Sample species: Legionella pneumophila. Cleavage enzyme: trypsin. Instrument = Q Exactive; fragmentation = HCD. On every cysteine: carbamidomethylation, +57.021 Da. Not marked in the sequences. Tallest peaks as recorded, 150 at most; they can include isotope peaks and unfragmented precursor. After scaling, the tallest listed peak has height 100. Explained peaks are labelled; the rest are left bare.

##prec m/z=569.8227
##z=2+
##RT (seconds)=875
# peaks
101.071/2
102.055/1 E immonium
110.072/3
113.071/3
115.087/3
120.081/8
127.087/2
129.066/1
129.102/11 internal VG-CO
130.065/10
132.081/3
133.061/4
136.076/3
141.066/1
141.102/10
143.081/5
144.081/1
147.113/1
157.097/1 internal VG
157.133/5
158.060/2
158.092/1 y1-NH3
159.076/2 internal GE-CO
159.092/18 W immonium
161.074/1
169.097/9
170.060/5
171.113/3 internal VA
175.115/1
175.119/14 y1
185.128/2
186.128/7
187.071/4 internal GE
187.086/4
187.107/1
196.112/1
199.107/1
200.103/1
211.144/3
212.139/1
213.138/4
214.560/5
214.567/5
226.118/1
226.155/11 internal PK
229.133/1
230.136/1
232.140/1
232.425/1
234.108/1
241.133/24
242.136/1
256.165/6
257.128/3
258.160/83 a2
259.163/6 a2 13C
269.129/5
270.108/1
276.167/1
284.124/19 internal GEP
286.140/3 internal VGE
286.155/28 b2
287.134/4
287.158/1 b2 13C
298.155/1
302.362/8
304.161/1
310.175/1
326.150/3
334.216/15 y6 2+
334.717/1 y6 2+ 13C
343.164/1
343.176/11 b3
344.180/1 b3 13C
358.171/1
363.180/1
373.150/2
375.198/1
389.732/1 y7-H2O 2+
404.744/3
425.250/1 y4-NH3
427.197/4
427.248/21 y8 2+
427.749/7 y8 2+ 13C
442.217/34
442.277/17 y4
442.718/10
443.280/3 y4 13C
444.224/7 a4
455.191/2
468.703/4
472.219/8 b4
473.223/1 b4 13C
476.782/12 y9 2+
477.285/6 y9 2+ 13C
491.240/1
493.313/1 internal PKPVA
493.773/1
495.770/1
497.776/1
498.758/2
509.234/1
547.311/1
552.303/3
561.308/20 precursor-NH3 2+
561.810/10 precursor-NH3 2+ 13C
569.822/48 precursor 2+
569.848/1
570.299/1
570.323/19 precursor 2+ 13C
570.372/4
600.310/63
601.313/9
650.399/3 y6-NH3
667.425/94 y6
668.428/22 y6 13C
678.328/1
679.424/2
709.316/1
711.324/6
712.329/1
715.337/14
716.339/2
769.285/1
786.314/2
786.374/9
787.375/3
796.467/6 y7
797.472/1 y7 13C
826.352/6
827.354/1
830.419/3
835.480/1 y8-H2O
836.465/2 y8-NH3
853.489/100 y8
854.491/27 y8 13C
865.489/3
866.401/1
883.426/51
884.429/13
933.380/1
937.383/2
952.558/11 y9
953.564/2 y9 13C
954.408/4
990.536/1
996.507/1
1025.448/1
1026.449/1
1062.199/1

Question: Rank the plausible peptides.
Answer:
* WVGEPKPVAR - 0.99

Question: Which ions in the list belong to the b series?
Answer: b2, b3 and b4.

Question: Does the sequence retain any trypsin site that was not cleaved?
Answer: Zero missed sites.

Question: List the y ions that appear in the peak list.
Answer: y1, y4, y6, y7, y8 and y9.